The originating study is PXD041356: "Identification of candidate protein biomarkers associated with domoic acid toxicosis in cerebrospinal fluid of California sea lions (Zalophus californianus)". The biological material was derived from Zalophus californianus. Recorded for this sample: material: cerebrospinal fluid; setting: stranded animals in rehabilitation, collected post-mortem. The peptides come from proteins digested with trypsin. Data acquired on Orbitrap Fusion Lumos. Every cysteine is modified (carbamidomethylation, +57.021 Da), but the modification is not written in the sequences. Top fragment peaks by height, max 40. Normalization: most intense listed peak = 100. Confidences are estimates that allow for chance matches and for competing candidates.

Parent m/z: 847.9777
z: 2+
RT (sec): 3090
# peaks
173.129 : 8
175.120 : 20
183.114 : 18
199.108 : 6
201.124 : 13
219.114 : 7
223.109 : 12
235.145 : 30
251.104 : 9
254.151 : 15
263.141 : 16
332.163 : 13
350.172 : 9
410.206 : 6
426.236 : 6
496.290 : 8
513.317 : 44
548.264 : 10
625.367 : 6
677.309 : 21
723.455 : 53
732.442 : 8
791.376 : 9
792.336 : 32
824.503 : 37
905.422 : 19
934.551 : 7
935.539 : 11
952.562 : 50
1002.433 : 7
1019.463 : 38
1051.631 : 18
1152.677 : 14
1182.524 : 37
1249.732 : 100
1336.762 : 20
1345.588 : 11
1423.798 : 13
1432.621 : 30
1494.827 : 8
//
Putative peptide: VTASSPTVQTPIPLQR
Estimated probability: 99%
Formula: C74H127N21O24 | Calculated mass: 1693.9363 Da | Intensity explained: 59% | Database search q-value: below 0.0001 | Species: Zalophus californianus
Fragment ions:
- y1, 175.120
- y4, 513.317
- y6, 723.455
- y7, 824.503
- y8, 952.562
- y9, 1051.631
- y10, 1152.677
- y11, 1249.732
- y11 2+, 625.367
- y12, 1336.762
- y13, 1423.798
- y14, 1494.827
- b2, 201.124
- y4-NH3, 496.290
- y8-H2O, 934.551
- y8-NH3, 935.539
- b2-H2O, 183.114
- b3-H2O, 254.151
- a2, 173.129
- internal PT, 199.108
- internal PTVQ, 426.236
Probable second peptide in the scan: VYSYYNLDENCVR [z=2] - b2 263.141, b3 350.172, y4 548.264, y5 677.309, y6 792.336, y7 905.422, y8 1019.463, y9 1182.524, y10 1345.588, y11 1432.621